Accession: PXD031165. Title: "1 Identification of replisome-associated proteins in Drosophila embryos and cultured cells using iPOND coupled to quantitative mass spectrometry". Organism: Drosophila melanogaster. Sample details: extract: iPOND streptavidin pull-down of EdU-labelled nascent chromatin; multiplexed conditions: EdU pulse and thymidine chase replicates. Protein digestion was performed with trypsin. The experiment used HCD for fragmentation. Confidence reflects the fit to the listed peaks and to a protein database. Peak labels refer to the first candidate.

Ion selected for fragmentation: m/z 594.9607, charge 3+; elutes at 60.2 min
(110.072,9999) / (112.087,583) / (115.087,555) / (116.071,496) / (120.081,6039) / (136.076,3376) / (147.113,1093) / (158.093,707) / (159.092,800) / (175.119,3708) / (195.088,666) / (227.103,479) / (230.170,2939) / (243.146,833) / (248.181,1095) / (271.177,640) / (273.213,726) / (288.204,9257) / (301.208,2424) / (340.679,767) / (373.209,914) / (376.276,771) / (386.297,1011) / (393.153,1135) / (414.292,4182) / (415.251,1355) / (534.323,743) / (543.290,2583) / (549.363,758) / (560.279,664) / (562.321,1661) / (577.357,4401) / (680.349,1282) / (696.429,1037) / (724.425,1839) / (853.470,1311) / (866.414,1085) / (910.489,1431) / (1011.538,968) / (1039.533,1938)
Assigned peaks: y1 = 175.119 | y2 = 288.204 | b1 = 301.208 | b2 = 414.292 | b3 = 577.357 | b4 = 724.425 | b5 = 853.470 | b6 = 910.489 | b7 = 1039.533 | y1-NH3 = 158.093 | y2-NH3 = 271.177 | y5-CH4SO = 543.290 | y6-CH4SO = 680.349 | y8-CH4SO = 866.414 | a1 = 273.213 | a2 = 386.297 | a3 = 549.363 | a4 = 696.429 | a7 = 1011.538 | internal HG = 195.088 | imm H = 110.072 | imm R-NH3 = 112.087 | imm F = 120.081 | imm Y = 136.076 | whole tag = 230.170
Best match: (+229.16)-AIYFEGEHGM(+15.99)DIR
Assignment confidence: 99%
Other possibilities: none
Mods: a TMT 6/10/11-plex tag on the N-terminus and oxidation on M10
Molecular formula: C76[13C]4H120N19[15N]O24S
Theoretical neutral mass: 1781.8610 Da
Error: -0.4 ppm
Share of listed intensity explained: 83%
Cleavages seen: 9 of 12
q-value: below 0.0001
Source protein: Elongation factor G, mitochondrial (mEFG1, Q9VM33)
Protein's organism: Drosophila melanogaster
Order not fixed by the main ion series: H8-D11